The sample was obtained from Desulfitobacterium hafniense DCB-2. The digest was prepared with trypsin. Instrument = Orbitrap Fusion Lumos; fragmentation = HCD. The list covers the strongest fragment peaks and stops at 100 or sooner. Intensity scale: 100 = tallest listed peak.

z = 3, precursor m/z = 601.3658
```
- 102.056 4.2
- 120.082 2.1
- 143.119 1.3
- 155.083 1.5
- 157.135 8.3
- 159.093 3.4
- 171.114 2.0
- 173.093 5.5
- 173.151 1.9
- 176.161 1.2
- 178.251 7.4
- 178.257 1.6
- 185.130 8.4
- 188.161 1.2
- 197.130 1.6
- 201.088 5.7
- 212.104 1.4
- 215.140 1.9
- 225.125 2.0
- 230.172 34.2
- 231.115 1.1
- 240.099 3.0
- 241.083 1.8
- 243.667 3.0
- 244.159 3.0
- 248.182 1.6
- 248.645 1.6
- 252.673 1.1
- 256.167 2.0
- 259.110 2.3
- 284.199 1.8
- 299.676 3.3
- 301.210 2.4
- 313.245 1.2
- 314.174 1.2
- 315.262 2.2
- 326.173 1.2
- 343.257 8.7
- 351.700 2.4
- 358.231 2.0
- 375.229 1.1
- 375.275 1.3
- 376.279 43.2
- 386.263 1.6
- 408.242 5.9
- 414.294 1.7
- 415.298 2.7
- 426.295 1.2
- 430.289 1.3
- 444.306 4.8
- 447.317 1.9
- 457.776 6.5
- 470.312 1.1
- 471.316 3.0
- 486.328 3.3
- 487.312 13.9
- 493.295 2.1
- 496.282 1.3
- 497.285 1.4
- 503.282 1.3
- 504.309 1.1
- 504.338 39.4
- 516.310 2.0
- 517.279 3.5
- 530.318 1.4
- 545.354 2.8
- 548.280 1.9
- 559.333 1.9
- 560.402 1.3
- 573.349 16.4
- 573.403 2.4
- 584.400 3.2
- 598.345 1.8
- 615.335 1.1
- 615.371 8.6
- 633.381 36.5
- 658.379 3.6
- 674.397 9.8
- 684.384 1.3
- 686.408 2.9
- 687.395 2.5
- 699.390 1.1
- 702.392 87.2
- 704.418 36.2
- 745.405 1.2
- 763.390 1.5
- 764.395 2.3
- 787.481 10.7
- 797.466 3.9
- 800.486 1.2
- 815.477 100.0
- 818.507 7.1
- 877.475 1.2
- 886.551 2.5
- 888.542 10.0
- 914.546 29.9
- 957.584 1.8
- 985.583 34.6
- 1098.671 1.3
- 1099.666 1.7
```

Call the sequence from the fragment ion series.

Precursor: m/z 601.3658; charge: 3+; neutral mass: 1801.076 Da.

y ions in order from the C-terminus, measured from water plus a proton (19.018):
y1 376.279: +357.261 = K(+229.16)
y2 504.338: +128.059 = Q
y3 633.381: +129.043 = E
y4 704.418: +71.037 = A
y6 888.542: +184.124 = a gap consistent with A + L/I
Last y -> MH+ (whole peptide): 913.54 = an unread stretch

b series read N-terminus first; origin at a proton (1.007):
b1 343.257: +342.250 = L/I with the terminal +229.16
b2 444.306: +101.049 = T
b3 573.349: +129.043 = E
b4 702.392: +129.043 = E
b5 815.477: +113.085 = L/I
b6 914.546: +99.069 = V
b7 985.583: +71.037 = A
b8 1098.671: +113.088 = L/I

The peptide in the match is [TMT6plex]-LTEELVALAEQK[TMT6plex], at 1801.060 Da by calculation. The ladders do not distinguish L from I.

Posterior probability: 0.99
Peak annotations: 102.056: immonium E, 143.119: internal VA-28, 157.135: internal AL-28, 171.114: internal VA, 173.093: internal AE-28, 185.130: internal AL, 201.088: internal AE, 230.172: whole tag, 244.159: y2-17^2, 252.673: y2^2, 256.167: internal ALA, 284.199: internal LVA, 314.174: internal LAE, 315.262: a1, 343.257: b1, 376.279: y1, 426.295: b2-18, 444.306: b2, 486.328: y2-18, 487.312: y2-17, 504.338: y2, 545.354: a3, 573.349: b3, 615.371: y9^2, 633.381: y3, 674.397: a4, 684.384: b4-18, 686.408: y4-18, 687.395: y4-17, 702.392: b4, 704.418: y4, 787.481: a5, 797.466: b5-18, 815.477: b5, 886.551: a6, 888.542: y6, 914.546: b6, 957.584: a7, 985.583: b7, 1098.671: b8, 1099.666: b8+i